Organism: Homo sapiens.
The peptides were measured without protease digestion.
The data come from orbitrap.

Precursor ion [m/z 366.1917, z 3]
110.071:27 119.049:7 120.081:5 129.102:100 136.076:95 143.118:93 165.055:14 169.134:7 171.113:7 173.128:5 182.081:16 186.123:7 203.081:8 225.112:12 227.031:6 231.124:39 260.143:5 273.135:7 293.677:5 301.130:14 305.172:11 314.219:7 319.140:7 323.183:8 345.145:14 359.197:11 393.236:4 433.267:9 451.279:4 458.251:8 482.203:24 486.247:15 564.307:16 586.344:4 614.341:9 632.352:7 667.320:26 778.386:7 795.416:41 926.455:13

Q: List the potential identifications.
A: GLMKGKHYY 99%

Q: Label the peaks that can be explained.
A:
182.081	y1
345.145	y2
482.203	y3
667.320	y5
795.416	y6
926.455	y7
171.113	b2
458.251	b8++
778.386	y6-NH3
143.118	a2
186.123	KG internal
260.143	MK internal
273.135	HY-CO internal
301.130	HY internal
314.219	KGK internal
323.183	GKH internal
451.279	KGKH internal
486.247	GKHY internal
110.071	Imm-H
136.076	Imm-Y